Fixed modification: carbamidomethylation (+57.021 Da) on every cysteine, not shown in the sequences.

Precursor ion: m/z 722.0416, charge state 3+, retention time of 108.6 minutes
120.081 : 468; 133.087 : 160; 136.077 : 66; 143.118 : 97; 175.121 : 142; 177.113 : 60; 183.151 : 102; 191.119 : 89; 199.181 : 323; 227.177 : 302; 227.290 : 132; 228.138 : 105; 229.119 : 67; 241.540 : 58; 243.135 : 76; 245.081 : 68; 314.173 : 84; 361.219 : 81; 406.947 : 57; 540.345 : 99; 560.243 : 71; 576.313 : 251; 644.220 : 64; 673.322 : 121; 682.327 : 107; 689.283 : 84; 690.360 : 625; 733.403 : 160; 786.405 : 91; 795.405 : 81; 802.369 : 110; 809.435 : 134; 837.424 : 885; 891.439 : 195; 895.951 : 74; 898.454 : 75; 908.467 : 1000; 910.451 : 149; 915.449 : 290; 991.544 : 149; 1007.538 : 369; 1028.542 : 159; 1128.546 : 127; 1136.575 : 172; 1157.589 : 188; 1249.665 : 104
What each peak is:
120.081 immonium F
175.121 y1
199.181 a2
227.177 b2
229.119 internal-EV
243.135 internal-LE
245.081 internal-DE
314.173 internal-LEA
361.219 y3
540.345 b5
576.313 y5
673.322 y6-NH3
690.360 y6
786.405 b7
837.424 y7
891.439 y8-NH3
908.467 y8
915.449 b8
1007.538 y9
1028.542 b9
1136.575 y10
1157.589 b10
1249.665 y11
Sequences that fit:
#1 LLLEAMDELEVAFNNTSVR: 0.99
Modified residues: none
Molecular formula: C94H154N24O32S
Mass error: +6.8 ppm
Cleavages seen: 12 of 18
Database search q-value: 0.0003
Organism: Homo sapiens
Order not shown by the fragments: L3-A5, M6-D7, N15-T16, S17-V18

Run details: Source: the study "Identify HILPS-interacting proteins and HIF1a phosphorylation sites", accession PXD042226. In terms of species, the sample is from Homo sapiens. Proteolytic enzyme: trypsin. Recorded with HCD fragmentation (instrument: Q Exactive).